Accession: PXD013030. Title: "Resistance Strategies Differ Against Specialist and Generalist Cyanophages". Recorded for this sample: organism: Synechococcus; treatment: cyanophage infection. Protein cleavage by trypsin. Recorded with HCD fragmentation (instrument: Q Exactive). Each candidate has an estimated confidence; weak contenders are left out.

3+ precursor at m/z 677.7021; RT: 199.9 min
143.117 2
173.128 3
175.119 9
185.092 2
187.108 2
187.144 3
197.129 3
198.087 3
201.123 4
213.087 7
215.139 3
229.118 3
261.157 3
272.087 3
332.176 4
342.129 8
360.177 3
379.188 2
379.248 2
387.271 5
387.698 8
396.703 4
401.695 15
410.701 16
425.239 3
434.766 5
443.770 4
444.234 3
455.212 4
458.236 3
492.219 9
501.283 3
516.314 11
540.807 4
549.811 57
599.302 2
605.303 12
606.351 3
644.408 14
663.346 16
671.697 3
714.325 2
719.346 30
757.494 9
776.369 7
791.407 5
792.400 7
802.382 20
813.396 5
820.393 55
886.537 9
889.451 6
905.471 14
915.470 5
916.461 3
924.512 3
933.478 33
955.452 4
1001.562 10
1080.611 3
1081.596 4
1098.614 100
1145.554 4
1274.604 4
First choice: (cam)-RYDLNTLPDELKELVR (confidence 0.60); RYD(cam)LNTLPDELKELVR (confidence 0.10)
Interpreted peaks for the first candidate: 175.119 -> y1, 387.271 -> y3, 516.314 -> y4, 644.408 -> y5, 757.494 -> y6, 379.248 -> y6++, 886.537 -> y7, 443.770 -> y7++, 1001.562 -> y8, 501.283 -> y8++, 1098.614 -> y9, 549.811 -> y9++, 606.351 -> y10++, 492.219 -> b3, 605.303 -> b4, 719.346 -> b5, 360.177 -> b5++, 820.393 -> b6, 410.701 -> b6++, 933.478 -> b7, 1145.554 -> b9, 1274.604 -> b10, 434.766 -> y7-H2O++, 1080.611 -> y9-H2O, 1081.596 -> y9-NH3, 540.807 -> y9-H2O++, 802.382 -> b6-H2O, 401.695 -> b6-H2O++, 915.470 -> b7-H2O, 458.236 -> b7-H2O++, 792.400 -> a6, 671.697 -> parent-H2O+++, 185.092 -> internal-PD-CO, 187.144 -> internal-TL-CO, 197.129 -> internal-TL-H2O, 201.123 -> internal-DL-CO, 213.087 -> internal-PD, 215.139 -> internal-TL, 229.118 -> internal-DL, 342.129 -> internal-PDE, 455.212 -> internal-LPDE